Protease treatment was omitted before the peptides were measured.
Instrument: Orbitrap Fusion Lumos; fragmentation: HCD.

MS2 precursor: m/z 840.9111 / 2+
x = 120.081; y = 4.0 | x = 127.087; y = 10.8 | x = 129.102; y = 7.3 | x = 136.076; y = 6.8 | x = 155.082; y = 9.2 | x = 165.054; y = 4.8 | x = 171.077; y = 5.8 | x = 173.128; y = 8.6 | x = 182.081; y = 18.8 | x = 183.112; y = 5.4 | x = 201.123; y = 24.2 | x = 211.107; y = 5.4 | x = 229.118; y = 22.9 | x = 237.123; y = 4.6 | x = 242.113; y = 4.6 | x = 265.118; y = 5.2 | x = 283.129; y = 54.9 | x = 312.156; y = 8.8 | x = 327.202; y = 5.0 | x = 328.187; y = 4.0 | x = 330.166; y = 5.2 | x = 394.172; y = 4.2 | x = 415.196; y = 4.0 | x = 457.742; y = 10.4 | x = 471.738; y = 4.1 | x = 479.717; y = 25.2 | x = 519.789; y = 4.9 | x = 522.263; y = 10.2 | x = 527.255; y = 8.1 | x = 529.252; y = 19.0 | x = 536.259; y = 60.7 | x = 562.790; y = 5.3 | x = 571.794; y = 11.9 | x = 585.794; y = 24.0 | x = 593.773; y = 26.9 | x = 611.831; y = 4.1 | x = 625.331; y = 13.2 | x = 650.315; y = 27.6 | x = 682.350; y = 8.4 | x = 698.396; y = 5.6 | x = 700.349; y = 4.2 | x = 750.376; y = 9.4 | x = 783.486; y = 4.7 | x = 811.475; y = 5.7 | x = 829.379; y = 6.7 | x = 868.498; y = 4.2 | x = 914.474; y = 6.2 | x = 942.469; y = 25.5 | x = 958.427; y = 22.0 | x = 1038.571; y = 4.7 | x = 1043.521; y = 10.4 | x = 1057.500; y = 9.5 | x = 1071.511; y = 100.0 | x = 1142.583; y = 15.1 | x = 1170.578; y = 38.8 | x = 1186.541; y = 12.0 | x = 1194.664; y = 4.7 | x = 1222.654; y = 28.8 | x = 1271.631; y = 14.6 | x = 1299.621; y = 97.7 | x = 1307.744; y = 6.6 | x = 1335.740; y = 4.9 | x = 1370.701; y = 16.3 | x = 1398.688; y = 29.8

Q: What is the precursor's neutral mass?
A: 1679.808 Da [(m/z − 1.00728) × 2].

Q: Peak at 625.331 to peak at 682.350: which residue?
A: The match is glycine (G): gap 57.019, residue mass 57.021.

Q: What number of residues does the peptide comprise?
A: Number of residues: 14.

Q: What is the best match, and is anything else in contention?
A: LPREEGPYEVEVTY
Chance of being right: 99%

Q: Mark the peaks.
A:
int(GP-CO): 127.087
imm. Y: 136.076
int(GP): 155.082
int(VT-CO): 173.128
y_1: 182.081
int(VT-H2O): 183.112
int(VT): 201.123
int(EV-H2O): 211.107
int(EV): 229.118
y_2-H2O: 265.118
y_2: 283.129
int(EVT-H2O): 312.156
int(VEV): 328.187
int(EVT): 330.166
int(REE): 415.196
b_8++: 471.738
b_9-H2O++: 527.255
b_9++: 536.259
b_10++: 585.794
b_5: 625.331
b_11++: 650.315
b_6: 682.350
b_13++: 750.376
a_8: 914.474
b_8: 942.469
a_9: 1043.521
b_9: 1071.511
a_10: 1142.583
b_10: 1170.578
a_11: 1271.631
b_11: 1299.621
a_12: 1370.701
b_12: 1398.688

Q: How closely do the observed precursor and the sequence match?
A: The mass error is +2.0 ppm, as the calculated m/z is 840.9094.